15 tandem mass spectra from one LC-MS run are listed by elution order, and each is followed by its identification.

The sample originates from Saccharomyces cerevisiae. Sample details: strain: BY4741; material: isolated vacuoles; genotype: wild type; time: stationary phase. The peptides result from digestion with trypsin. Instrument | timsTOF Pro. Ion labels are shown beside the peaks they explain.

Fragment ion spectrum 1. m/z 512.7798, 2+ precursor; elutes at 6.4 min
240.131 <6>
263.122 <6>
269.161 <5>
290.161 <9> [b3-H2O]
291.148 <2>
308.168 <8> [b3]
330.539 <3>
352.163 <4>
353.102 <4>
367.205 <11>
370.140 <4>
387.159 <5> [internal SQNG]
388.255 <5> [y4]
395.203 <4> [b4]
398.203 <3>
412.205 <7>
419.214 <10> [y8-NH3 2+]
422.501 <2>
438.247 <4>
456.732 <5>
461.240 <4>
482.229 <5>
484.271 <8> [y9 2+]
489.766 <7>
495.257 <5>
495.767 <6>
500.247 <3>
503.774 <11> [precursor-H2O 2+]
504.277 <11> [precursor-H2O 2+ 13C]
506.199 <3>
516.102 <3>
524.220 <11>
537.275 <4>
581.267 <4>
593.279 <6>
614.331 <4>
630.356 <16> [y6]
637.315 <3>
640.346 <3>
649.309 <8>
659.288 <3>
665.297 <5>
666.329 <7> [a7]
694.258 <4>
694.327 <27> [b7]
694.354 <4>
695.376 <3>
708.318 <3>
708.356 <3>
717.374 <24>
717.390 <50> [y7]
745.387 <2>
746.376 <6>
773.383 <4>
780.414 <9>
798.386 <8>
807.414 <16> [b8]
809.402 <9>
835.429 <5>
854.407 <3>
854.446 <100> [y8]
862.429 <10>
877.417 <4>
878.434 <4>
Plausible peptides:
#1 GLHSQNGIAK (high, 99%)
Cleavages seen: 7 of 9; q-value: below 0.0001

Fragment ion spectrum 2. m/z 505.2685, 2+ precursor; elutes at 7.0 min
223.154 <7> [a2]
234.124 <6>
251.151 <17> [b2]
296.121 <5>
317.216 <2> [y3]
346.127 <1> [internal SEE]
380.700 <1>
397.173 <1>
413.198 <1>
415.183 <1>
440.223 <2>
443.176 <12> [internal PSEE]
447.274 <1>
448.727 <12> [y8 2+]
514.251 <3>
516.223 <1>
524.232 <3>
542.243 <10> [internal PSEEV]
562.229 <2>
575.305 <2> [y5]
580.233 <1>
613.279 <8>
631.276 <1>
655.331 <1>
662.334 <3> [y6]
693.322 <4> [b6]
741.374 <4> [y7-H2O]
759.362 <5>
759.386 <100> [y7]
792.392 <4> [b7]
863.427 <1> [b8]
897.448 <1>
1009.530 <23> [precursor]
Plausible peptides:
#1 IHPSEEVAK (high, 99%)
Cleavages seen: 7 of 8; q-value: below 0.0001

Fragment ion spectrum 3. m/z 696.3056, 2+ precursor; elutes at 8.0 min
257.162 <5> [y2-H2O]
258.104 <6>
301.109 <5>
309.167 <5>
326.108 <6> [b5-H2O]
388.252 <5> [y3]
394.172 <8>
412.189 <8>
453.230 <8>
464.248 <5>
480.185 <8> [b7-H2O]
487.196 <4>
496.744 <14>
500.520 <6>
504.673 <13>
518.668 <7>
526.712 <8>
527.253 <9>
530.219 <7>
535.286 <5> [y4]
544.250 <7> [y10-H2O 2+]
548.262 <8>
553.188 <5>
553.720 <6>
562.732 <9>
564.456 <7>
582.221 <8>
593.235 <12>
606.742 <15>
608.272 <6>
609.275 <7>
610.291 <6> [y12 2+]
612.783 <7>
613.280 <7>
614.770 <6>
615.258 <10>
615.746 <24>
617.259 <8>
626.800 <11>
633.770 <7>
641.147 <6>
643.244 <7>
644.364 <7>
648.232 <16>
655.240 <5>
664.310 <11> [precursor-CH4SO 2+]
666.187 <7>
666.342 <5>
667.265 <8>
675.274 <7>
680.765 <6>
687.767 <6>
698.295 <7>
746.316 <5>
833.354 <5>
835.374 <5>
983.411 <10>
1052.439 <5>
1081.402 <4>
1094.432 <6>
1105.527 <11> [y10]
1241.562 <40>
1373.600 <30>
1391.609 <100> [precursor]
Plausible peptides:
#1 GDGGGGPTEEM(+15.99)LQK (fairly high, 90%)
Cleavages seen: 4 of 13; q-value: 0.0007

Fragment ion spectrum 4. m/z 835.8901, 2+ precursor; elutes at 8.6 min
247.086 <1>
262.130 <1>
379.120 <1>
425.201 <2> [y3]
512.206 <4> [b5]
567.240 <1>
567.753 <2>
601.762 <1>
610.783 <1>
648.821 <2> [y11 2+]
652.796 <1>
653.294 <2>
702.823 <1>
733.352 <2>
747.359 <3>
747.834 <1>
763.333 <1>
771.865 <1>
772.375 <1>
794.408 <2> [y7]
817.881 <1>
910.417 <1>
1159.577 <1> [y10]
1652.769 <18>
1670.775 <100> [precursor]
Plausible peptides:
#1 ESGTHHIDGQAIYDK (fairly high, 90%)
Cleavages seen: 4 of 14; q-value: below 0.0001

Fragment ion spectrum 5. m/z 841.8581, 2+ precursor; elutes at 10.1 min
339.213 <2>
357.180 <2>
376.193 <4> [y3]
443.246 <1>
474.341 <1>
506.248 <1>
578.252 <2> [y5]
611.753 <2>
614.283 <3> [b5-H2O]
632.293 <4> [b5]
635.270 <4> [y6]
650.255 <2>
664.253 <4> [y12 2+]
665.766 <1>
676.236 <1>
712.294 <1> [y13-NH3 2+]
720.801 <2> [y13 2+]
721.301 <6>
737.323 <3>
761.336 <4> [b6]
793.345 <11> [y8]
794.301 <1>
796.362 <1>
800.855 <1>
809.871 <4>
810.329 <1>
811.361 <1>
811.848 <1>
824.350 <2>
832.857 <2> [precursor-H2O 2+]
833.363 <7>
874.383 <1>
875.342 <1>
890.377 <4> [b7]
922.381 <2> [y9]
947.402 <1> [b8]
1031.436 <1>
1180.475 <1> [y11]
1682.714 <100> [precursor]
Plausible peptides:
#1 ELIM(+15.99)EEEGTGSDSNR (high, 99%)
Cleavages seen: 10 of 14; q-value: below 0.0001

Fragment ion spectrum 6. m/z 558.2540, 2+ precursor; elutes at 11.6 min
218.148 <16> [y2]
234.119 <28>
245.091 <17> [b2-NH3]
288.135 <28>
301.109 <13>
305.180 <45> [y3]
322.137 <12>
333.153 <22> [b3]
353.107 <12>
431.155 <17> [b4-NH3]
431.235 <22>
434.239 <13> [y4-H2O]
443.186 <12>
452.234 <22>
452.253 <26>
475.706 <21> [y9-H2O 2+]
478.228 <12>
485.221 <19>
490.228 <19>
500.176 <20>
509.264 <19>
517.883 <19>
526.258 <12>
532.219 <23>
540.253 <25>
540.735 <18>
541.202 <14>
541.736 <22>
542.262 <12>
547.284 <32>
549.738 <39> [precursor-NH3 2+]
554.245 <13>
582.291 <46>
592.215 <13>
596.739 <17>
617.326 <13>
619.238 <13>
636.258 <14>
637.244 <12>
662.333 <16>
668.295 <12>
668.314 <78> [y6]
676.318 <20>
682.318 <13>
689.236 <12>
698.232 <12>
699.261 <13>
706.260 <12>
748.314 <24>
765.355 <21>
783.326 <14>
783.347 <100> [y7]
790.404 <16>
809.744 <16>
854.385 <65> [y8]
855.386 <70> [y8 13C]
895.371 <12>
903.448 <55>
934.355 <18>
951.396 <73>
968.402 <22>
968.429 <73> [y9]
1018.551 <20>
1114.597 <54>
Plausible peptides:
#1 FNADSEFSAK (high, 99%)
Cleavages seen: 6 of 9; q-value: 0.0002

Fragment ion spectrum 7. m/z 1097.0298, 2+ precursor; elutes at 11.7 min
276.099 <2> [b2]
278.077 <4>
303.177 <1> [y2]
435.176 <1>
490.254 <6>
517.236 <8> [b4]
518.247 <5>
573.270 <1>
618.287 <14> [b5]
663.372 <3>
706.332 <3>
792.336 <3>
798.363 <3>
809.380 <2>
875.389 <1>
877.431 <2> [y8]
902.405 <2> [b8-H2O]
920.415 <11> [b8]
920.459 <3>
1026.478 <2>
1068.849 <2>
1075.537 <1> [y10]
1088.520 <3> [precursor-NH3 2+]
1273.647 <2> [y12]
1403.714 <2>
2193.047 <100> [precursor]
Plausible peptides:
#1 M(+15.99)QQITSSQPTPTSELSSAQR (fairly high, 90%)
Cleavages seen: 7 of 19; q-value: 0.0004

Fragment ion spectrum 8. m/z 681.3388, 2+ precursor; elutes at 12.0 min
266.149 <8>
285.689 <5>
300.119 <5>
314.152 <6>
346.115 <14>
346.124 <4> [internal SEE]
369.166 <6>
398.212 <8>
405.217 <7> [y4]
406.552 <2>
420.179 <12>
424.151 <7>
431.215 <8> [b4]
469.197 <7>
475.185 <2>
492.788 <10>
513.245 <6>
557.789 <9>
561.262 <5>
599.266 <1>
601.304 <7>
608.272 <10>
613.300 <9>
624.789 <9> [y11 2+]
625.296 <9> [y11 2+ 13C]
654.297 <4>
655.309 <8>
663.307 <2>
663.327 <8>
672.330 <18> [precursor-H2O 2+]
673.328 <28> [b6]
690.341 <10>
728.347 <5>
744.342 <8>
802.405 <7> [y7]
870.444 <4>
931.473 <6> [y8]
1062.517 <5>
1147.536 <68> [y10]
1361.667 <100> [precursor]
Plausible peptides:
#1 LTSEEIFHSNGK (high, 99%)
Cleavages seen: 6 of 11; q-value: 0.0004

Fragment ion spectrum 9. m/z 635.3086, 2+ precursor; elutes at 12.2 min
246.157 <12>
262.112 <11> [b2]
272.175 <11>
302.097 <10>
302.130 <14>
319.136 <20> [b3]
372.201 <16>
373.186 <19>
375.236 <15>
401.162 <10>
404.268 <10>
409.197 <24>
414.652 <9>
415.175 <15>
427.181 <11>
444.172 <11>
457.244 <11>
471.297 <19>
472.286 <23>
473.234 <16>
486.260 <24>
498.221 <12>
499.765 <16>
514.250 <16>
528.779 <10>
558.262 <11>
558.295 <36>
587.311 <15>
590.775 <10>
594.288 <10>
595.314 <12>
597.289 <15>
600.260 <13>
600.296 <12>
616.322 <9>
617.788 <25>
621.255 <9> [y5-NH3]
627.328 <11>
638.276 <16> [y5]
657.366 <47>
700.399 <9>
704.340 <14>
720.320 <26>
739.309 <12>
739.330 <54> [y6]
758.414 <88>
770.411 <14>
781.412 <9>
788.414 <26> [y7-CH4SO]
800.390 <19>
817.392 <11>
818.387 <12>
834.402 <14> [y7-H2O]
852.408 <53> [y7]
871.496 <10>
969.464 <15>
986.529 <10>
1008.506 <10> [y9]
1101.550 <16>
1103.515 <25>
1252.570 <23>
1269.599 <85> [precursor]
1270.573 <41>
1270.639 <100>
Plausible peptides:
#1 FNGVLTQTDM(+15.99)K (fairly high, 90%)
Cleavages seen: 5 of 10; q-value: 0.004

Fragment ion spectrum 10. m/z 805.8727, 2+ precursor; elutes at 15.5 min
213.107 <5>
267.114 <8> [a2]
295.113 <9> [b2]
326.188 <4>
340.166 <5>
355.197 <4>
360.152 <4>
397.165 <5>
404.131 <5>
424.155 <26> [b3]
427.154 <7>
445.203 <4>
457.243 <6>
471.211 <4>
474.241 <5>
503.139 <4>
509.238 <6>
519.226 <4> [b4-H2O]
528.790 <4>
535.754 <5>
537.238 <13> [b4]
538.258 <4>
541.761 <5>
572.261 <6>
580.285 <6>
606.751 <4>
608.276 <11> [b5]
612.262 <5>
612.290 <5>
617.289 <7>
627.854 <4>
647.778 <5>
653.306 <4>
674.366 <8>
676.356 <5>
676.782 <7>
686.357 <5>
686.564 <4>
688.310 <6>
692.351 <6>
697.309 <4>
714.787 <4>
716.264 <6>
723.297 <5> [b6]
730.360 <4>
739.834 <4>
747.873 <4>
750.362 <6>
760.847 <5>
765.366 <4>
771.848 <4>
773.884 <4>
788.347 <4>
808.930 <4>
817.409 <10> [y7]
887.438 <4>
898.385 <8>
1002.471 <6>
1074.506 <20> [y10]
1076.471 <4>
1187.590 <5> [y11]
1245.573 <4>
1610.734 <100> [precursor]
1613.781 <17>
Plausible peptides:
#1 M(+15.99)FEIADANEENALK (fairly high, 90%)
Cleavages seen: 6 of 13; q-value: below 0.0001

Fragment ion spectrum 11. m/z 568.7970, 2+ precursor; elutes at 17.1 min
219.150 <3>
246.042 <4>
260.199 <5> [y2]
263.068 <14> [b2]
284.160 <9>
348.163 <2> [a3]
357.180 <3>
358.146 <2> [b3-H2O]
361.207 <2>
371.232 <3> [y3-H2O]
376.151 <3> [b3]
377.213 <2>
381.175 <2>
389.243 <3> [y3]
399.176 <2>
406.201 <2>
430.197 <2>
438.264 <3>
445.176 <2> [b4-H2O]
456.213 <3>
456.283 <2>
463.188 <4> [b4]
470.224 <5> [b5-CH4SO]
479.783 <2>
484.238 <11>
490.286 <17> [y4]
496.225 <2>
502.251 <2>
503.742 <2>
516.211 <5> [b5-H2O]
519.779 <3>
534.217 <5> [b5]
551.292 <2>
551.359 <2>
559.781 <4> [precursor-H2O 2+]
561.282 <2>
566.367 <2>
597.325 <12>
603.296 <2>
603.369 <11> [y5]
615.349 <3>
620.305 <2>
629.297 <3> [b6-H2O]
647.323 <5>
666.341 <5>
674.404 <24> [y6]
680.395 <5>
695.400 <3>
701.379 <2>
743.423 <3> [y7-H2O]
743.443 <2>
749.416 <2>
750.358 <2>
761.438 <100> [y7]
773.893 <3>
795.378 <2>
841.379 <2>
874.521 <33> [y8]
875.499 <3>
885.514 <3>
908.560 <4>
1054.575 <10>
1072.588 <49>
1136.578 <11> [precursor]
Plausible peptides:
#1 DM(+15.99)ISALTELK (high, 99%)
Cleavages seen: 7 of 9; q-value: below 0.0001

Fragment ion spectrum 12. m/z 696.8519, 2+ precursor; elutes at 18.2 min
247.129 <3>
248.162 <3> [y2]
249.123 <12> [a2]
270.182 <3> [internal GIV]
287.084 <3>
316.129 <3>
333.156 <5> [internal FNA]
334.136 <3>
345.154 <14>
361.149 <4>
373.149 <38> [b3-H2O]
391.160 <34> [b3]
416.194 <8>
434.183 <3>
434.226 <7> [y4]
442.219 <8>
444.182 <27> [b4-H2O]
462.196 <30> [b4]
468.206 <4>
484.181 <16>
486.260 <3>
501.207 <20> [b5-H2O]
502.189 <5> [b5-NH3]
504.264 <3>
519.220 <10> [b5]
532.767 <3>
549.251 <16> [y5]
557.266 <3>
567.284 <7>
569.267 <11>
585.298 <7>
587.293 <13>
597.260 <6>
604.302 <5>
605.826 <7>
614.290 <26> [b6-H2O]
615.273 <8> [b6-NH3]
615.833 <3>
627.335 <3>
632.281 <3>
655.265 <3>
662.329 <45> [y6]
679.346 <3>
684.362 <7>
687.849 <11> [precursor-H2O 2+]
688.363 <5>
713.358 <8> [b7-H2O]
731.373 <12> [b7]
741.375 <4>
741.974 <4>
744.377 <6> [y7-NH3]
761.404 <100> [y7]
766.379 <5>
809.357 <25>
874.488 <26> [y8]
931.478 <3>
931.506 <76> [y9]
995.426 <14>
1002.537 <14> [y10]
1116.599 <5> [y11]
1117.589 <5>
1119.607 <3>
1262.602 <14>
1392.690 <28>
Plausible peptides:
#1 EFNAGIVLDDATK (high, 99%)
Cleavages seen: 9 of 12; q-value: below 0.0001

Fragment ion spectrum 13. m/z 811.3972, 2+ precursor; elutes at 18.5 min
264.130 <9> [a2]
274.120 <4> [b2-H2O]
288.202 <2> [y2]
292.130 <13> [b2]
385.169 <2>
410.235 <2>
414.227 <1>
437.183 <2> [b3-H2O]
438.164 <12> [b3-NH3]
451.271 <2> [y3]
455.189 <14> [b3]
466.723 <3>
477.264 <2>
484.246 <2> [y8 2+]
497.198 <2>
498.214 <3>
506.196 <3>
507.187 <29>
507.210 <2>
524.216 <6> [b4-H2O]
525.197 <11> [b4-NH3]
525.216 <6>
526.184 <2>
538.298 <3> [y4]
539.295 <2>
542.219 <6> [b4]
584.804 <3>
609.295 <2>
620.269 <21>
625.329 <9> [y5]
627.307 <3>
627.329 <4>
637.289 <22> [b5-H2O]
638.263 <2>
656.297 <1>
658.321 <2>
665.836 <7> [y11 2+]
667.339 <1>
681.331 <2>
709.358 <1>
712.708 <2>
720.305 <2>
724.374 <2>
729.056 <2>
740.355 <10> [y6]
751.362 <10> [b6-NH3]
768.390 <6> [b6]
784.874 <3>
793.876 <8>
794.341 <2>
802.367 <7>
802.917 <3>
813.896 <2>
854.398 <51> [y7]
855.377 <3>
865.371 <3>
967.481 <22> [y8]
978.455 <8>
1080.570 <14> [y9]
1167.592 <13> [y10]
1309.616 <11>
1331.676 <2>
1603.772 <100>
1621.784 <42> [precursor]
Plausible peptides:
#1 QYYSLINDSSYLR (high, 99%)
Cleavages seen: 10 of 12; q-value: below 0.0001

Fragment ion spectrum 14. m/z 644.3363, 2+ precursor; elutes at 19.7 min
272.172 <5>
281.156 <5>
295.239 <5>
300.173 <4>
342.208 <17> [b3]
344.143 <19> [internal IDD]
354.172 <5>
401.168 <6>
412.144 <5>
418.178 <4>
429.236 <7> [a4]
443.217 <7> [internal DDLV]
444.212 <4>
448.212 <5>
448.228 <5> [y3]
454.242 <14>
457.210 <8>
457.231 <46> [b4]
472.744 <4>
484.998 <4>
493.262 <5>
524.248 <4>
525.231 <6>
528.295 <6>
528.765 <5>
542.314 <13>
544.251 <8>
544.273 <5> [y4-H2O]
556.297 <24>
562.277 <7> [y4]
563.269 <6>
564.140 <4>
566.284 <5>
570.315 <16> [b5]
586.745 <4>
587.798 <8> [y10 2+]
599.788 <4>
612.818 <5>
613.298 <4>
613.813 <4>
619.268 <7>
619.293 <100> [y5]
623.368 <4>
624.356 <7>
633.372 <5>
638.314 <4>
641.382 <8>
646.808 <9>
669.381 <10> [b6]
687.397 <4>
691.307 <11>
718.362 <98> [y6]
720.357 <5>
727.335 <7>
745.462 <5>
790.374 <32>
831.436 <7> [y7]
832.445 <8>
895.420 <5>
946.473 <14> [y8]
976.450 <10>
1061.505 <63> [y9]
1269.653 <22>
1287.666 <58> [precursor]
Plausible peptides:
#1 LIDDLVGNWSR (high, 99%)
Cleavages seen: 8 of 10; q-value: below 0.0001

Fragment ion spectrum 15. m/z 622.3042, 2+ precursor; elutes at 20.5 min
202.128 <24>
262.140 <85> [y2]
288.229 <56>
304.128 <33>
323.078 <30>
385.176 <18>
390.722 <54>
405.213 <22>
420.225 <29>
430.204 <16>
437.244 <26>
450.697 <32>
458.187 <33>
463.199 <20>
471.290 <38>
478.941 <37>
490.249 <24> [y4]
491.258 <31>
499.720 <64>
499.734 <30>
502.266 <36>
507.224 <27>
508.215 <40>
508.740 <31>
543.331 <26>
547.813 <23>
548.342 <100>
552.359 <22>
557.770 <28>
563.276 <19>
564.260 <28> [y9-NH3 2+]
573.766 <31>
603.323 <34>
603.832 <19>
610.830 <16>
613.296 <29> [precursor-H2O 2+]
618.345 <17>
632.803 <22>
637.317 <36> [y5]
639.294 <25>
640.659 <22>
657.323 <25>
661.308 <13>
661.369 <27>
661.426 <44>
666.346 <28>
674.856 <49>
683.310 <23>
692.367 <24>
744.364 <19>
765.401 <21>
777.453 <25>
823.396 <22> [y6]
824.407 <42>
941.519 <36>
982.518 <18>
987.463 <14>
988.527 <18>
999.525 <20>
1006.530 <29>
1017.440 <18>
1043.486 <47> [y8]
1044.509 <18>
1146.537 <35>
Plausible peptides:
#1 VTGYWFLDDK (fairly high, 90%)
Cleavages seen: 5 of 9; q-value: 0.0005